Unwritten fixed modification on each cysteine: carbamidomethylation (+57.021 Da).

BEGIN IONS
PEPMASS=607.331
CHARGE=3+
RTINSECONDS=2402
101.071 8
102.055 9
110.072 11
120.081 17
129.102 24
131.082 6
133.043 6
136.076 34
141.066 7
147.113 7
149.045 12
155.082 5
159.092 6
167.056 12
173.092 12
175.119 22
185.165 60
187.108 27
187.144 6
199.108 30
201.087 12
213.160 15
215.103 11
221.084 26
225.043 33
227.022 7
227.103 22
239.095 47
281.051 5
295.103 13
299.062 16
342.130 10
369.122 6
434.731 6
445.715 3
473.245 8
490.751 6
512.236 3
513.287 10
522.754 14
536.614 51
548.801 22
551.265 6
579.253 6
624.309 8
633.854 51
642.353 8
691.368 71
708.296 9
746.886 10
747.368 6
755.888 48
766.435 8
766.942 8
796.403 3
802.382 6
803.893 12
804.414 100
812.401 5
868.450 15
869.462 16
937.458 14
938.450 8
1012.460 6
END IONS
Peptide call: VIPEDGLAAQNPANVRR
ID confidence: fairly high
Mods: none
Theoretical neutral mass: 1818.9700 Da
Peak identities:
101.071	immonium Q
102.055	immonium E
175.119	y1
185.165	a2
213.160	b2
342.130	int(PED)
512.236	int(PEDGL)
513.287	y9^2
536.614	y15^3
548.801	y10^2
633.854	y12^2
691.368	y13^2
746.886	y14-18^2
747.368	y14-17^2
755.888	y14^2
804.414	y15^2

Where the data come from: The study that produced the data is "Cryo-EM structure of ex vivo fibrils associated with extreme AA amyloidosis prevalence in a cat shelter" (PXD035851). The sample is from Felis catus. Recorded for this sample: strain: domestic short hair; material: kidney; health: AA amyloidosis with renal failure; setting: animal shelter. Proteolytic enzyme: trypsin. The measurements used Q Exactive as the mass spectrometer and HCD for fragmentation.